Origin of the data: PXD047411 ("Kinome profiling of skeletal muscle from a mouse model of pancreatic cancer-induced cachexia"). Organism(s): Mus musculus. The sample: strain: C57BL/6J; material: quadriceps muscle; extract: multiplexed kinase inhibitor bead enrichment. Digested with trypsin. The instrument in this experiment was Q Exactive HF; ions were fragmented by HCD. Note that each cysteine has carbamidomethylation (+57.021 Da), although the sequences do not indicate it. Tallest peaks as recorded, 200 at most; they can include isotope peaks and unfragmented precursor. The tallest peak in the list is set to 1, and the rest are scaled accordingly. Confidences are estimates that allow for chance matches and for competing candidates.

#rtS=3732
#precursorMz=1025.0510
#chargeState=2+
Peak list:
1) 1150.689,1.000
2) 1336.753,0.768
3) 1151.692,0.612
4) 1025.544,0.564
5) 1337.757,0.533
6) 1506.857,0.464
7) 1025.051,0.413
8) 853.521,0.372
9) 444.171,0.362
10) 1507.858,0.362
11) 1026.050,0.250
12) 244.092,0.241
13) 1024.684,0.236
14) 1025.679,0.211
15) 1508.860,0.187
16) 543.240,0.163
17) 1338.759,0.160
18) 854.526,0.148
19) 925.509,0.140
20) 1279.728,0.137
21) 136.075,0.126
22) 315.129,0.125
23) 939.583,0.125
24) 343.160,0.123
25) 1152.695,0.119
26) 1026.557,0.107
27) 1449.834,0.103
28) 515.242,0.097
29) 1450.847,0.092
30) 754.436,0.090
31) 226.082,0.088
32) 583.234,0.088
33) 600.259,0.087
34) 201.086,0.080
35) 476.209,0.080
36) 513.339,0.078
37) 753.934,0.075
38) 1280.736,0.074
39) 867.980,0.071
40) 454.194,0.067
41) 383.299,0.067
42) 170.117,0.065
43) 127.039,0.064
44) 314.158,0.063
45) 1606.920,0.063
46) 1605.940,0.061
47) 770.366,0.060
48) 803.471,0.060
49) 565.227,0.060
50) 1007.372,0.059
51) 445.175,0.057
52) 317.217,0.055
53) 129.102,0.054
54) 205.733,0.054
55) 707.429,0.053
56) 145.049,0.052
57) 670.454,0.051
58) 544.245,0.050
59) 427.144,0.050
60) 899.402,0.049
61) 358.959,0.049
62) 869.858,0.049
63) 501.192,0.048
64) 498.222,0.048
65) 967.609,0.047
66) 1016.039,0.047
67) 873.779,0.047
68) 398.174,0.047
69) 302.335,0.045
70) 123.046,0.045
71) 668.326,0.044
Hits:
1) AENEVGIGEPSLPSRPVVAK 99%
Molecular formula: C89H149N25O30
Precursor error: -1.4 ppm
Explained intensity: 81%
Bond coverage: 11 of 19
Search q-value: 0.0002
Protein: Titin (Ttn, A2ASS6)
Position in protein: 20261-20280
Species: Mus musculus
Labelled peaks:
y11: 1150.69
y13: 1336.75
y11 iso1: 1151.69
prec²⁺ iso1: 1025.54
y13 iso1: 1337.76
y15: 1506.86
prec²⁺: 1025.05
y8: 853.52
b4: 444.17
y15 iso1: 1507.86
prec²⁺ iso2: 1026.05
internal-EN: 244.09
y15 iso2: 1508.86
b5: 543.24
y13 iso2: 1338.76
y8 iso1: 854.53
y12: 1279.73
b3: 315.13
internal-NEV: 343.16
y11 iso2: 1152.70
prec²⁺ iso3: 1026.56
y14: 1449.83
a5: 515.24
y14 iso1: 1450.85
y15²⁺ iso1: 754.44
internal-EN-H2O: 226.08
b6-NH3: 583.23
b6: 600.26
b2: 201.09
y5: 513.34
y15²⁺: 753.93
y12 iso1: 1280.74
y17²⁺: 867.98
y16: 1605.94
b8: 770.37
y16²⁺: 803.47
b4 iso1: 445.18
y3: 317.22
y1-H2O: 129.10
b5 iso1: 544.25
b4-NH3: 427.14
b9: 899.40
prec-H2O²⁺: 1016.04